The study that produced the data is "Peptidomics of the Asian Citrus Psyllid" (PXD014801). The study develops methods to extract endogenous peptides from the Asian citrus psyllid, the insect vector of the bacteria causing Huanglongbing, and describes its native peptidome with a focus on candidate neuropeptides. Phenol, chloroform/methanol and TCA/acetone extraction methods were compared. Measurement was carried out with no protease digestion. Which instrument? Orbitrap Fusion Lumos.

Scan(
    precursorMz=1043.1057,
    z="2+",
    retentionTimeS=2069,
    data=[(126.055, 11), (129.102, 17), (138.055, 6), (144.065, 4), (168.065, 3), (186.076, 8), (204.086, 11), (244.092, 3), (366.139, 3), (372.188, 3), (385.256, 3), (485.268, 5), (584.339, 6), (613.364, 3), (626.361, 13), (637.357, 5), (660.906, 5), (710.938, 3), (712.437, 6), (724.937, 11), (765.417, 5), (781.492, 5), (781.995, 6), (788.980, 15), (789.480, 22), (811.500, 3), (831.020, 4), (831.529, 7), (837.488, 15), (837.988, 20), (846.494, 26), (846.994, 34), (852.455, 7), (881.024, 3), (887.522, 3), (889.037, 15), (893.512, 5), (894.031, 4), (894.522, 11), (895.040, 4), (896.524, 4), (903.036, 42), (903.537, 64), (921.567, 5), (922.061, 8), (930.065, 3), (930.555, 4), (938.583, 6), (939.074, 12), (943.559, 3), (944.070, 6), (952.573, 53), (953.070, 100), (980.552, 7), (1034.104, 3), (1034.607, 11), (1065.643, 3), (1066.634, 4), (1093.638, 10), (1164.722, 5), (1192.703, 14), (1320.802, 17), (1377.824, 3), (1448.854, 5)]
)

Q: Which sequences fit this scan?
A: AGDLLRPEKIVKGAKDIVY, probability 99%

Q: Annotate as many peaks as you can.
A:
  637.357 y(5)
  765.417 y(7)
  893.512 y(8)
  921.567 y(16)²⁺
  244.092 b(3)
  626.361 b(6)
  852.455 b(8)
  980.552 b(9)
  1093.638 b(10)
  1192.703 b(11)
  1320.802 b(12)
  660.906 b(12)²⁺
  1377.824 b(13)
  1448.854 b(14)
  724.937 b(14)²⁺
  788.980 b(15)²⁺
  846.494 b(16)²⁺
  903.036 b(17)²⁺
  952.573 b(18)²⁺
  837.488 b(16)-H2O²⁺
  837.988 b(16)-NH3²⁺
  894.031 b(17)-H2O²⁺
  894.522 b(17)-NH3²⁺
  943.559 b(18)-H2O²⁺
  944.070 b(18)-NH3²⁺
  1065.643 a(10)
  1034.104 prec-H2O²⁺
  1034.607 prec-NH3²⁺
  372.188 GAKD internal
  385.256 KGAK internal
  789.480 b(15)²⁺ M+1
  846.994 b(16)²⁺ M+1
  903.537 b(17)²⁺ M+1
  922.061 y(16)²⁺ M+1
  953.070 b(18)²⁺ M+1

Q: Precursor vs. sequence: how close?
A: We calculate m/z 1043.1070, so the error is -1.2 ppm.

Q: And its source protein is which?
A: Uncharacterized protein LOC108252177 (LOC108252177, A0A3Q0IUW8), residues 87 to 105.